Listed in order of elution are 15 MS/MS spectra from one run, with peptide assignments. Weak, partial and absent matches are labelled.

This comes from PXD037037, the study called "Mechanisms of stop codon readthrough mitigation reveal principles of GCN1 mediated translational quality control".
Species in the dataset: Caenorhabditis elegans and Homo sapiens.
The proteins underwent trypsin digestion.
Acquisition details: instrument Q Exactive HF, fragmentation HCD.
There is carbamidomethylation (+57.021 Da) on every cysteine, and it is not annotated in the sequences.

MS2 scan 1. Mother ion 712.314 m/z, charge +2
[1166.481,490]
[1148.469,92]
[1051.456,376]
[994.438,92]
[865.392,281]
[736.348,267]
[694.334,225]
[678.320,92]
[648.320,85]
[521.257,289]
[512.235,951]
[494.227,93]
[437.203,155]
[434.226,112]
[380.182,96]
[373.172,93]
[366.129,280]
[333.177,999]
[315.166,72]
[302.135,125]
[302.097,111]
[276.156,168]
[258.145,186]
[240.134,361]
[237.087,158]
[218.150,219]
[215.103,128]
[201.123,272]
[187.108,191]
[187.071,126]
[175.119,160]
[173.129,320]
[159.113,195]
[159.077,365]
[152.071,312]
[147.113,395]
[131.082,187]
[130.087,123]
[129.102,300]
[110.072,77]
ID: ASVDGEESQSTDAK (confident, 99%)
Monoisotopic mass: 1422.6110 Da
Taxon: Caenorhabditis elegans
Order not fixed by the main ion series: A1-S2, S8-Q9
Peak annotations:
147.113	y1
218.150	y2
333.177	y3
434.226	y4
521.257	y5
736.348	y7
865.392	y8
994.438	y9
1051.456	y10
1166.481	y11
159.077	b2
258.145	b3
373.172	b4
129.102	y1-H2O
130.087	y1-NH3
201.123	y2-NH3
315.166	y3-H2O
1148.469	y11-H2O
240.134	b3-H2O
131.082	a2
159.113	internal-SV-CO
187.071	internal-GE
187.108	internal-SV
215.103	internal-VD
302.097	internal-DGE
302.135	internal-SVD

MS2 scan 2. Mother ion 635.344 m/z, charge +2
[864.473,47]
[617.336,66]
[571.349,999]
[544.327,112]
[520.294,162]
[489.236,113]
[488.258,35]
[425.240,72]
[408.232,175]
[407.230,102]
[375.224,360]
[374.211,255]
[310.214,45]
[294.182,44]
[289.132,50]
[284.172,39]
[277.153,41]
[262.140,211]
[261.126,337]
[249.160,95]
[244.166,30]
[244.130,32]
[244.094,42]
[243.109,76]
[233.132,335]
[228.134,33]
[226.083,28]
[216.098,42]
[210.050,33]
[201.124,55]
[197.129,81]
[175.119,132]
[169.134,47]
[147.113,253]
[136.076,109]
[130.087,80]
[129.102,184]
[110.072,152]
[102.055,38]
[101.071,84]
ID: YLQHLQTTHK with an M+1 precursor (leaning, 75%)
Peak annotations:
147.113	y1
284.172	y2
864.473	y7
277.153	b2
129.102	y1-H2O
130.087	y1-NH3
488.258	y8-NH3²⁺
249.160	a2
101.071	Q immonium
110.072	H immonium
136.076	Y immonium

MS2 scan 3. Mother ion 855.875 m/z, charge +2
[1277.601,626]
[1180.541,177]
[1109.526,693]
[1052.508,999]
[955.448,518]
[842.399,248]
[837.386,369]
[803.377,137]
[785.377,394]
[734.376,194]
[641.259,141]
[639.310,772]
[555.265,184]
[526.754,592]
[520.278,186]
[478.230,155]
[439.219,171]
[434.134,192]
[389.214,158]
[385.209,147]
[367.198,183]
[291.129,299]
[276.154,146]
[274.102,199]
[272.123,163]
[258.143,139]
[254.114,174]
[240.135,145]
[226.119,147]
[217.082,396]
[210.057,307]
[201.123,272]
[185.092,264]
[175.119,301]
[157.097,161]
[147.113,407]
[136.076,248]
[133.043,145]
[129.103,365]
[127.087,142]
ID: SEGCPAGPP(ox)GPP(ox)GEGGQK (leaning, 70%)
Peak annotations:
147.113	y1
389.214	y4
785.377	y8
842.399	y9
955.448	y10
478.230	y10²⁺
1052.508	y11
526.754	y11²⁺
1109.526	y12
555.265	y12²⁺
1277.601	y14
639.310	y14²⁺
217.082	b2
274.102	b3
434.134	b4
129.103	y1-H2O
258.143	y2-NH3
226.119	internal-PAG
133.043	C(cam) immonium

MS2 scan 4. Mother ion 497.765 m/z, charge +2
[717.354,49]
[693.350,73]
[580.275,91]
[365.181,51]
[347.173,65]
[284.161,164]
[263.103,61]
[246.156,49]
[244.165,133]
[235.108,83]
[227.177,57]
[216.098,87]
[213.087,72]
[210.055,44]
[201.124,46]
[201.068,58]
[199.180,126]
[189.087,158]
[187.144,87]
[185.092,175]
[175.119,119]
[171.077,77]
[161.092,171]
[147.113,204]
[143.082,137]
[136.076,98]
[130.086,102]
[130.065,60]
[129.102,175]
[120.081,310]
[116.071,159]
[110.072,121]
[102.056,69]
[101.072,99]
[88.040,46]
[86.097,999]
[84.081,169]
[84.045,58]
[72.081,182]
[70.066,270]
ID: STIISQW(diox)K (fairly confident, 90%)
Monoisotopic mass: 993.5131 Da
Order not fixed by the main ion series: S1-T2, S5-Q6
Peak annotations:
147.113	y1
365.181	y2
580.275	y4
693.350	y5
189.087	b2
129.102	y1-H2O
130.086	y1-NH3
347.173	y2-H2O
171.077	b2-H2O
284.161	b3-H2O
161.092	a2
84.045	Q-NH3 immonium
84.081	K-NH3 immonium
86.097	L/I immonium
101.072	Q immonium

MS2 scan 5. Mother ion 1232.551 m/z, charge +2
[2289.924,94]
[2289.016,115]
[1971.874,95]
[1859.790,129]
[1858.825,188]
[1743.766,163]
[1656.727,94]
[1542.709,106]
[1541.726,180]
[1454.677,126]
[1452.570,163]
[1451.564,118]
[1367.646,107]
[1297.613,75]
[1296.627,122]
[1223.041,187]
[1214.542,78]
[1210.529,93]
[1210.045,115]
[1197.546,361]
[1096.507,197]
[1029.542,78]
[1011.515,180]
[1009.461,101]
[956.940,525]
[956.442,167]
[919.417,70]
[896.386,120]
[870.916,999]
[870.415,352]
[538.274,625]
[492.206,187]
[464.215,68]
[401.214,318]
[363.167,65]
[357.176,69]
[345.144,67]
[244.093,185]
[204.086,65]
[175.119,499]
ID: FTNELDSDSSAVTSLNEDHPER with an M+1 precursor (confident, 99%)
Monoisotopic mass: 2462.0834 Da
Taxon: Caenorhabditis elegans
Order not fixed by the main ion series: F1-N3, N16-D18, P20-E21
Peak annotations:
175.119	y1
401.214	y3
538.274	y4
896.386	y7
1009.461	y8
1096.507	y9
1197.546	y10
1296.627	y11
1367.646	y12
1454.677	y13
1541.726	y14
1656.727	y15
1743.766	y16
1858.825	y17
1971.874	y18
363.167	b3
492.206	b4
2289.016	b21
464.215	a4
1223.041	precursor-H2O²⁺
244.093	internal-NE
357.176	internal-NEL

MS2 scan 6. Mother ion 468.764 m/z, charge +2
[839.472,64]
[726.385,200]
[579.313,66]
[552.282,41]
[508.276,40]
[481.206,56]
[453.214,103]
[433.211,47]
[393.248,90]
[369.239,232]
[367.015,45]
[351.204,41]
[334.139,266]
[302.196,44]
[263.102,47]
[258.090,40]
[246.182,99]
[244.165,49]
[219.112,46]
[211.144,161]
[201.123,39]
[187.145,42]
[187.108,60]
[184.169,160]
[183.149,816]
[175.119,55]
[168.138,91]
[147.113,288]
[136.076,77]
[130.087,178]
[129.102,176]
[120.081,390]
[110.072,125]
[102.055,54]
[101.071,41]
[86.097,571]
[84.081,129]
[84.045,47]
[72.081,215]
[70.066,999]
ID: PIFADFVK (confident, 99%)
Monoisotopic mass: 935.5117 Da
Taxon: Caenorhabditis elegans
Order not fixed by the main ion series: none
Peak annotations:
147.113	y1
246.182	y2
393.248	y3
508.276	y4
579.313	y5
726.385	y6
839.472	y7
211.144	b2
129.102	y1-H2O
130.087	y1-NH3
183.149	a2
219.112	internal-FA
263.102	internal-DF
334.139	internal-FAD
433.211	internal-ADFV
481.206	internal-FADF
70.066	P immonium
72.081	V immonium
84.081	K-NH3 immonium
86.097	L/I immonium
120.081	F immonium

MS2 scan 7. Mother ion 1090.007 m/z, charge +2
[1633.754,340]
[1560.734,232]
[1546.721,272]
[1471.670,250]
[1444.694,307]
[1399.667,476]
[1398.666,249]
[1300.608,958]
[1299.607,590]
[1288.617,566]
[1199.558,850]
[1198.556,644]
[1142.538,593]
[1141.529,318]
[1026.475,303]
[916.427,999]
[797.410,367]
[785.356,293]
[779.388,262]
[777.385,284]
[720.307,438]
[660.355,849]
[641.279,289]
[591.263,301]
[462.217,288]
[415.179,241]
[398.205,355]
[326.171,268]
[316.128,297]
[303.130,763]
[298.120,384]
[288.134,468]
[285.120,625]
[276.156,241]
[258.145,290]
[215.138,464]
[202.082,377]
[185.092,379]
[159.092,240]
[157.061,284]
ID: EWTTTDGVYVNDHPMWVK with an M+1 precursor (fairly confident, 90%)
Monoisotopic mass: 2176.9888 Da
Taxon: Caenorhabditis elegans
Order not fixed by the main ion series: E1-W2, T3-D6, G7-V8, Y9-V10, N11-D12, P14-K18
Peak annotations:
660.355	y5
797.410	y6
1026.475	y8
1288.617	y10
1444.694	y12
316.128	b2
298.120	b2-H2O
288.134	a2
415.179	internal-PMW
159.092	W immonium

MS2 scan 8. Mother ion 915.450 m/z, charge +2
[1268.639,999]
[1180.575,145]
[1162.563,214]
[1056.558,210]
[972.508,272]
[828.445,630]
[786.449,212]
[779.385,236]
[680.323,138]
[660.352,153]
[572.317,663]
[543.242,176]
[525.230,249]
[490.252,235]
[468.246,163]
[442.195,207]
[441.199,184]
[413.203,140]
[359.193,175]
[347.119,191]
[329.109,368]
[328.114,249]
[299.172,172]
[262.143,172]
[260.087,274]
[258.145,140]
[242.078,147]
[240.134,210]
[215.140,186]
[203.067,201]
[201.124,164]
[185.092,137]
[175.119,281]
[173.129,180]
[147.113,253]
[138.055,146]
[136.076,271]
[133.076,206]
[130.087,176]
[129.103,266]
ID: SDGSLTPDDLPAAVEVDK with an M+1 precursor (confident, 99%)
Monoisotopic mass: 1827.8738 Da
Taxon: Caenorhabditis elegans
Order not fixed by the main ion series: S1-D2, L5-T6, P7-D8, D9-L10, P11-A12, A13-V14, E15-V16
Peak annotations:
147.113	y1
262.143	y2
490.252	y4
660.352	y6
828.445	y8
1056.558	y10
1268.639	y12
203.067	b2
260.087	b3
347.119	b4
129.103	y1-H2O
130.087	y1-NH3
242.078	b3-H2O
329.109	b4-H2O
442.195	b5-H2O
543.242	b6-H2O
173.129	internal-SL-CO
201.124	internal-SL
215.140	internal-LT
240.134	internal-PAA
258.145	internal-GSL
328.114	internal-PDD
359.193	internal-GSLT
441.199	internal-PDDL
468.246	internal-PAAVE

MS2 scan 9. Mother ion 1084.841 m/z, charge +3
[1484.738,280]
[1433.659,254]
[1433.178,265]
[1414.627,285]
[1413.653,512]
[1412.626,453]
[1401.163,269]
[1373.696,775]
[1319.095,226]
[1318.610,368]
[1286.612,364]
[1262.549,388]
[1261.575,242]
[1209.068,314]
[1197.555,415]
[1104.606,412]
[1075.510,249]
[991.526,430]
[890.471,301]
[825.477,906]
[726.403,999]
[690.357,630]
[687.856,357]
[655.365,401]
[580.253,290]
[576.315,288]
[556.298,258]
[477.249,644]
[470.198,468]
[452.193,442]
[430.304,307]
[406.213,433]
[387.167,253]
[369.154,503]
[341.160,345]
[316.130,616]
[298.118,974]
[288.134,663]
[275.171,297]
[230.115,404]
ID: EWATQLEN(deam)EM(ox)TREDQPGDLTTVNVAMQK with an M+1 precursor (tentative, 45%) / EWATQLENEM(ox)TREDQPGDLTTVNVAMQK with an M+2 precursor (tentative, 40%)
Taxon: Caenorhabditis elegans
Peak annotations (first sequence):
275.171	y2
406.213	y3
477.249	y4
576.315	y5
690.357	y6
890.471	y8
991.526	y9
1104.606	y10
1373.696	y13
1075.510	y19²⁺
1197.555	y21²⁺
1318.610	y23²⁺
1433.178	y25²⁺
316.130	b2
387.167	b3
1484.738	y14-NH3
1286.612	y23-CH4SO²⁺
1401.163	y25-CH4SO²⁺
298.118	b2-H2O
369.154	b3-H2O
470.198	b4-H2O
1414.627	b25-H2O²⁺
288.134	a2
230.115	internal-TQ

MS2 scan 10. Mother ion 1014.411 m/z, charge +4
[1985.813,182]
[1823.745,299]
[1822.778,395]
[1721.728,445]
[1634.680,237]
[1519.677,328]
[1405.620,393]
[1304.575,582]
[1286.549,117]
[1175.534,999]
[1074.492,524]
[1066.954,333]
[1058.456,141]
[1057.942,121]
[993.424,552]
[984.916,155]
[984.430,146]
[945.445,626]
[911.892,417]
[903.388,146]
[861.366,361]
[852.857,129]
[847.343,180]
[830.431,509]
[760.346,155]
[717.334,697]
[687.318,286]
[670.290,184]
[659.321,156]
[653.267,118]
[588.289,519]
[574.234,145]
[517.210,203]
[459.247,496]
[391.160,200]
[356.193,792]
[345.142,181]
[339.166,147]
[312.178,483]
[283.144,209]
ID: N(deam)QLCGLCGNNDDESTNEFYTSDNTETEDIEEFHR (leaning, 65%) / NQ(deam)LCGLCGNNDDESTNEFYTSDNTETEDIEEFHR (doubtful, 25%)
Taxon: Caenorhabditis elegans
Peak annotations (first sequence):
312.178	y2
459.247	y3
588.289	y4
717.334	y5
945.445	y7
1074.492	y8
1175.534	y9
1304.575	y10
1405.620	y11
1519.677	y12
760.346	y12²⁺
1634.680	y13
1721.728	y14
861.366	y14²⁺
1822.778	y15
911.892	y15²⁺
1985.813	y16
993.424	y16²⁺
1066.954	y17²⁺
517.210	b4
574.234	b5
687.318	b6
847.343	b7
1286.549	y10-H2O
852.857	y14-NH3²⁺
903.388	y15-NH3²⁺
984.430	y16-H2O²⁺
984.916	y16-NH3²⁺
1057.942	y17-H2O²⁺
1058.456	y17-NH3²⁺
339.166	b3-H2O
670.290	b6-NH3
659.321	a6
345.142	internal-TNE
391.160	internal-NEF

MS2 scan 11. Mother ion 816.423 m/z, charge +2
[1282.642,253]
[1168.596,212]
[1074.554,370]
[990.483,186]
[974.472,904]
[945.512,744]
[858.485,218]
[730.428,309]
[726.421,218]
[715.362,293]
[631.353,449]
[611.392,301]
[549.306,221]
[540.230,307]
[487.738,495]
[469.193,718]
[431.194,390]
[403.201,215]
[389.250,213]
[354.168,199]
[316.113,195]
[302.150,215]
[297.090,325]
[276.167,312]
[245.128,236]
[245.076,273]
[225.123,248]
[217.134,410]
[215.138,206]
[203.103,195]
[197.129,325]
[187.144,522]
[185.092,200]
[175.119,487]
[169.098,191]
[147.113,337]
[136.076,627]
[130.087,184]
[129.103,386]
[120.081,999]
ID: REILVDQGAADNFLA (leaning, 65%)
Peak annotations:
611.392	b5
726.421	b6
1168.596	b11
1282.642	b12
715.362	b13²⁺
120.081	F immonium

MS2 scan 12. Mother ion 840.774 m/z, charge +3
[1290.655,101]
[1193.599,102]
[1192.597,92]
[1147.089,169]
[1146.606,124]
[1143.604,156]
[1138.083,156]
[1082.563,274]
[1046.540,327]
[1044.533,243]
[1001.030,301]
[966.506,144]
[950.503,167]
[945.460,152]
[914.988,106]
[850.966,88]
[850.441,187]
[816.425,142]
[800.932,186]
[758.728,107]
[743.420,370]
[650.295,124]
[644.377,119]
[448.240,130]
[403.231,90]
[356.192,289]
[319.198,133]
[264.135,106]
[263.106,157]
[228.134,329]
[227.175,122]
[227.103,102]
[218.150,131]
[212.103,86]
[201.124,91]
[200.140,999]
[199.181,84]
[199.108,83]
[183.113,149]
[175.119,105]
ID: NIQYTAEVN(deam)GRLIPVSISDETAK with an M+1 precursor (fairly confident, 90%)
Monoisotopic mass: 2518.2915 Da
Taxon: Caenorhabditis elegans
Order not fixed by the main ion series: N1-I2, E7-V8, G10-I13, P14-I17, S18-D19, A22-K23
Peak annotations:
218.150	y2
319.198	y3
448.240	y4
650.295	y6
1046.540	y10
743.420	y14²⁺
800.932	y15²⁺
914.988	y17²⁺
950.503	y18²⁺
1001.030	y19²⁺
1082.563	y20²⁺
228.134	b2
356.192	b3
201.124	y2-NH3
1138.083	y21-NH3²⁺
200.140	a2
199.181	internal-LI-CO
227.175	internal-LI

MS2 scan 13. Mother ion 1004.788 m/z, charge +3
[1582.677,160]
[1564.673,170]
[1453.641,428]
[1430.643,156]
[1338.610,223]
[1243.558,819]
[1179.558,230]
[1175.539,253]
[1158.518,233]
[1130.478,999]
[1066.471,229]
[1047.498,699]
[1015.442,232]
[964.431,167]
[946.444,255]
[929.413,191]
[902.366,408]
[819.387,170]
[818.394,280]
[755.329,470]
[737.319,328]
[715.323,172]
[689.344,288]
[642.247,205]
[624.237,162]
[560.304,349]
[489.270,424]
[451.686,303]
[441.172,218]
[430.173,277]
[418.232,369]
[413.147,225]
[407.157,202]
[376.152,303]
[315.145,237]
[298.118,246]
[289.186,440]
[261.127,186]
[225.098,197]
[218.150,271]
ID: HSTDNSLM(ox)LDIWQDYQTQEEAAEAAK with an M+2 precursor (confident, 98%)
Monoisotopic mass: 3009.3298 Da
Taxon: Caenorhabditis elegans
Order not fixed by the main ion series: H1-S2, T3-D4, N5-S6, A25-K26
Peak annotations:
218.150	y2
289.186	y3
418.232	y4
489.270	y5
560.304	y6
689.344	y7
818.394	y8
946.444	y9
1047.498	y10
1175.539	y11
1338.610	y12
1453.641	y13
225.098	b2
441.172	b4
642.247	b6
755.329	b7
902.366	b8
451.686	b8²⁺
1015.442	b9
1130.478	b10
1243.558	b11
715.323	b12²⁺
929.413	y9-NH3
1158.518	y11-NH3
1564.673	y14-NH3
624.237	b6-H2O
737.319	b7-H2O
1066.471	b10-CH4SO
1179.558	b11-CH4SO
261.127	internal-LM(ox)
315.145	internal-WQ
376.152	internal-M(ox)LD
407.157	internal-QDY
430.173	internal-WQD

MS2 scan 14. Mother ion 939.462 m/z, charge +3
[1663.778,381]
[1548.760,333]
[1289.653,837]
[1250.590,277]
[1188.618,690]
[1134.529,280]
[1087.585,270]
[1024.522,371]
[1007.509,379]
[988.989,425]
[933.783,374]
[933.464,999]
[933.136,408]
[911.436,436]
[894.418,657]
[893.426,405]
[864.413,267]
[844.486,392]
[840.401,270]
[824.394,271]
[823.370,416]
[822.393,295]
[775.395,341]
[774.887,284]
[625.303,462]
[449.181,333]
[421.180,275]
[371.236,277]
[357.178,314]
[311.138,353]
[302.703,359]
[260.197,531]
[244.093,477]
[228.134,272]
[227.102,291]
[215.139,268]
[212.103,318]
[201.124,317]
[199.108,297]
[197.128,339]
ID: QAEHFNIAIQDMQTTQDALRDELK with an M+1 precursor (fairly confident, 85%) / QAEHFNIAIQ(deam)DMQTTQDALRDELK (doubtful, 5%)
Monoisotopic mass: 2814.3607 Da
Taxon: Caenorhabditis elegans
Order not fixed by the main ion series: Q1-I7, M12-Q13, Q16-D17, A18-E22, L23-K24
Peak annotations (first sequence):
260.197	y2
844.486	y7
1087.585	y9
1188.618	y10
1289.653	y11
1548.760	y13
774.887	y13²⁺
1663.778	y14
840.401	b7
911.436	b8
1024.522	b9
311.138	b3-H2O
449.181	b4-NH3
822.393	b7-H2O
823.370	b7-NH3
893.426	b8-H2O
894.418	b8-NH3
1250.590	b11-NH3
625.303	b11-H2O²⁺
228.134	internal-NI
244.093	internal-QD
357.178	internal-IQD
775.395	y13²⁺ isotope

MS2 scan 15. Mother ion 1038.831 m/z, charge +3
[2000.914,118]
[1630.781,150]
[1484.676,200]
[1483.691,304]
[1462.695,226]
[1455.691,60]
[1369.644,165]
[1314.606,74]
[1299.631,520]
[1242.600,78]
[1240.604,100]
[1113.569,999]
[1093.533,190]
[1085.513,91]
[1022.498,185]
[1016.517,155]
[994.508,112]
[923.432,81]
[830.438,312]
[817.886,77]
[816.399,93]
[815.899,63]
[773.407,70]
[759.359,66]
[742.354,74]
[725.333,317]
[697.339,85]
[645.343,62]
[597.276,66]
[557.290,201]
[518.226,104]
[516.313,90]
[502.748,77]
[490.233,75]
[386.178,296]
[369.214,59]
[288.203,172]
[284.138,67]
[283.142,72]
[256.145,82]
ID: RNDPNQPTVAFENPAYGEPWGGAEVEIR with an M+1 precursor (confident, 99%)
Monoisotopic mass: 3112.4639 Da
Order not fixed by the main ion series: R1-D3, P4-N5, P7-T8, P14-A15, G22-E24, V25-E26, I27-R28
Peak annotations:
288.203	y2
516.313	y4
773.407	y7
830.438	y8
1016.517	y9
1113.569	y10
557.290	y10²⁺
1242.600	y11
1299.631	y12
1462.695	y13
1630.781	y15
815.899	y15²⁺
386.178	b3
597.276	b5
725.333	b6
923.432	b8
1022.498	b9
1093.533	b10
1240.604	b11
1369.644	b12
1483.691	b13
742.354	b13²⁺
2000.914	b18
502.748	b9-H2O²⁺
817.886	b15-NH3²⁺
697.339	a6
994.508	a9
1455.691	a13
256.145	internal-PW-CO
283.142	internal-NPA
284.138	internal-PW
369.214	internal-PTVA
518.226	internal-PAYGE
816.399	y15²⁺ isotope